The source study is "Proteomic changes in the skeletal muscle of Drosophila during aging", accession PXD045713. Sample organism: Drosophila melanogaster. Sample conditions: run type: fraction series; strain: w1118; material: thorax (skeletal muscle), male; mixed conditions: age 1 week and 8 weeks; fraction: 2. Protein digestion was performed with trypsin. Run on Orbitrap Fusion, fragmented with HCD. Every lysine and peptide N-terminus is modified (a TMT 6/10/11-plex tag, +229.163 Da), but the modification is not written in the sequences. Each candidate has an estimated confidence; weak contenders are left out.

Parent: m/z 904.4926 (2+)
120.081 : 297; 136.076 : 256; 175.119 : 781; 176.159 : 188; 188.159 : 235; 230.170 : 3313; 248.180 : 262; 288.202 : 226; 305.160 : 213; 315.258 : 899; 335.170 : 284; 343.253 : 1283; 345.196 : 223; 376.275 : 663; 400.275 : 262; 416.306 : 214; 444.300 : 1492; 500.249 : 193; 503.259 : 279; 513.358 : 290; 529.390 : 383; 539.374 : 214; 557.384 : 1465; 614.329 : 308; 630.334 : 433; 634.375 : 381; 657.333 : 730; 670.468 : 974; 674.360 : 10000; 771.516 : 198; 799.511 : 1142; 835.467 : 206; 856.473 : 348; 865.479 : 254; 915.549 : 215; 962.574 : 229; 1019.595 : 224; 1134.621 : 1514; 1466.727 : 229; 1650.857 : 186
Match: LTLLEYGDPGPTFR
Confidence in the match: 99%
Competing matches: none
PTMs: only the fixed ones
Theoretical neutral mass: 1806.9719 Da
Explained intensity: 84%
Bonds covered: 9 of 13
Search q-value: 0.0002
Precursor neutral mass: 1806.971 Da
Residues the ladder does not order: P9-F13
Explained peaks:
* 175.119 = y1 +R
* 674.360 = y6
* 343.253 = b1 +L
* 444.300 = b2 +T
* 557.384 = b3 +L
* 670.468 = b4 +L
* 799.511 = b5 +E
* 962.574 = b6 +Y
* 1019.595 = b7 +G
* 1134.621 = b8 +D
* 305.160 = y2-17
* 503.259 = y4-17
* 657.333 = y6-17
* 539.374 = b3-18
* 315.258 = a1
* 416.306 = a2
* 529.390 = a3
* 771.516 = a5
* 500.249 = int PGPTF
* 120.081 = imm. F
* 136.076 = imm. Y
* 230.170 = intact tag